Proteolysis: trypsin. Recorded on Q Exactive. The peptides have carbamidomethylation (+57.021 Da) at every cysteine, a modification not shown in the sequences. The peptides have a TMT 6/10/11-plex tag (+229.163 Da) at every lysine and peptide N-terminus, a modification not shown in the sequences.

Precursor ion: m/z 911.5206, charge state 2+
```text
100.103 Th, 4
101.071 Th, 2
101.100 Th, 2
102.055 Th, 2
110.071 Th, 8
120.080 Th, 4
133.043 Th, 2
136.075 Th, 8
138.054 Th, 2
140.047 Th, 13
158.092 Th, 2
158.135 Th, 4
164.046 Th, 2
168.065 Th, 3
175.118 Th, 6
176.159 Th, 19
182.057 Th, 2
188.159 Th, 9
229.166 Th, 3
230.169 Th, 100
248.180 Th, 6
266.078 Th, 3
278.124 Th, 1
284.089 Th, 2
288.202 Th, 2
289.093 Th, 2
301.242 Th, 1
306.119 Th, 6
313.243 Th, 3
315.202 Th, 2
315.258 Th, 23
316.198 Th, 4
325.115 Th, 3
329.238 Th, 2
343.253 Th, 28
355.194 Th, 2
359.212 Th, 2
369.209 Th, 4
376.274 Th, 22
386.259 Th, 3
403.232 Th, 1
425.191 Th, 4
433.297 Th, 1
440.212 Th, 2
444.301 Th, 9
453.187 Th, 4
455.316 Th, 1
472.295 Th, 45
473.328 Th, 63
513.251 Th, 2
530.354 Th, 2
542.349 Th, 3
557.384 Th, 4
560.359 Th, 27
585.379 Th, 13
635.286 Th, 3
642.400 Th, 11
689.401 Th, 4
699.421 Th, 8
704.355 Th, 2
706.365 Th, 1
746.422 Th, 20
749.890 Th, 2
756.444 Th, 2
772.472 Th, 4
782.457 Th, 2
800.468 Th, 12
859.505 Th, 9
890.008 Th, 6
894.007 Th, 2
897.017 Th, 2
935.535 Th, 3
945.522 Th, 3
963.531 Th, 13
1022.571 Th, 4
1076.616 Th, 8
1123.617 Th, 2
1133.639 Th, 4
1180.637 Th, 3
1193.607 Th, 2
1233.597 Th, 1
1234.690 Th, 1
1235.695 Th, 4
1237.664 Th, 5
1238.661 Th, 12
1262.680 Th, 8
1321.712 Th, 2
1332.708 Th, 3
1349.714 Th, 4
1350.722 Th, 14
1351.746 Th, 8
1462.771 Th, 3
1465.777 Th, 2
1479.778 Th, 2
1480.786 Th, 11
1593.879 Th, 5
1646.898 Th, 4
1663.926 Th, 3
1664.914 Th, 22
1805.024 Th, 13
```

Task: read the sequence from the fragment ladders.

For the precursor at m/z 911.5206 in charge state 2+, the neutral mass is 1821.027 Da.

y series | from C-terminus | start H2O + H+ (19.018):
y1 376.274: +357.256 = K(+229.16)
y2 473.328: +97.054 = P
y3 560.359: +87.031 = S
y4 689.401: +129.042 = E
y5 746.422: +57.021 = G
y6 859.505: +113.083 = L/I
y7 1022.571: +163.066 = Y
y8 1123.617: +101.046 = T
y9 1180.637: +57.020 = G
y10 1237.664: +57.027 = G
y12 1479.778: +242.114 = a gap that could be E + L/I, or N + Q
What is left from the last y ion to MH+: 342.26 = L/I with the terminal +229.16

The b ladder begins at 1.007 (a proton) and is read from the N-terminus:
b1 343.253: +342.246 = L/I with the terminal +229.16
b2 472.295: +129.042 = E
b3 585.379: +113.084 = L/I
b4 642.400: +57.021 = G
b5 699.421: +57.021 = G
b6 800.468: +101.047 = T
b7 963.531: +163.063 = Y
b8 1076.616: +113.085 = L/I
b9 1133.639: +57.023 = G
b10 1262.680: +129.041 = E
b11 1349.714: +87.034 = S
From the last b ion up to MH+ less water: 454.31 = a gap that could be K(+229.16) + P

Result: IELGGTYLGESPK, 1821.029 Da (calculated). The ladders do not distinguish L from I.

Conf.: secure
Assigned peaks: 230.169 is cleaved tag, 473.328 is y2, 472.295 is b2, 343.253 is b1, 560.359 is y3, 315.258 is a1, 376.274 is y1, 746.422 is y5, 585.379 is b3, 963.531 is b7, 800.468 is b6, 642.400 is b4, 859.505 is y6, 444.301 is a2, 1262.680 is b10, 699.421 is b5, 1076.616 is b8, 136.075 is Imm-Y, 1237.664 is y10, 1133.639 is b9, 1022.571 is y7, 689.401 is y4, 772.472 is a6, 1349.714 is b11, 557.384 is a3, 1180.637 is y9, 935.535 is a7, 945.522 is b7-H2O, 1462.771 is y12-NH3, 542.349 is y3-H2O, 1479.778 is y12, 1123.617 is y8, 1321.712 is a11, 782.457 is b6-H2O, 102.055 is Imm-E, 1234.690 is a10, 455.316 is y2-H2O